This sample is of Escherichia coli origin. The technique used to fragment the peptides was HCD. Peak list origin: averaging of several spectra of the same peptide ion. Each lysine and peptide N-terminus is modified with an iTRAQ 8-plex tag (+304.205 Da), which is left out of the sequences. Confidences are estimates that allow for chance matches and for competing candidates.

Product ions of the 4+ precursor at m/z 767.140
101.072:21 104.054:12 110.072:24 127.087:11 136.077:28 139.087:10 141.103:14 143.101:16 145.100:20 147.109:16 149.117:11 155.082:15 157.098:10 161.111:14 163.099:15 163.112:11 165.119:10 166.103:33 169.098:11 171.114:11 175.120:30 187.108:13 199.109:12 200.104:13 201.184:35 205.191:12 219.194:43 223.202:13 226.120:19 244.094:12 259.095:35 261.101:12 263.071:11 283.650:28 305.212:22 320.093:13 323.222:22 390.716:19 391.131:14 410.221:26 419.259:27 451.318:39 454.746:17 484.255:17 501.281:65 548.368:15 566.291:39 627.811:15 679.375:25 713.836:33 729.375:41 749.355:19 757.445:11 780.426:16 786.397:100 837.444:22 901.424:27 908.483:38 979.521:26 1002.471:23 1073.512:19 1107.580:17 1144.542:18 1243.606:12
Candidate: NM[Oxidation]ITGAAQM[Oxidation]DGAILVVAATDGPMPQTR
Posterior probability: 99%
Close rivals: none
Modified residues: oxidation on M2 and oxidation on M9; Monoisotopic mass: 3064.5298 Da
Matched peaks: 175.120: y1, 501.281: y4, 729.375: y6, 786.397: y7, 901.424: y8, 1002.471: y9, 1073.512: y10, 1144.542: y11, 1243.606: y12, 419.259: b1, 566.291: b2, 679.375: b3, 780.426: b4, 837.444: b5, 908.483: b6, 979.521: b7, 1107.580: b8, 484.255: y4-NH3, 127.087: internal GP-CO, 155.082: internal GP, 171.114: internal VA, 200.104: internal AQ, 226.120: internal PQ, 244.094: internal DGA, 263.071: internal M[Oxidation]D, 320.093: internal M[Oxidation]DG, 391.131: internal QM[Oxidation]D, 101.072: immonium Q, 104.054: immonium M, 305.212: whole tag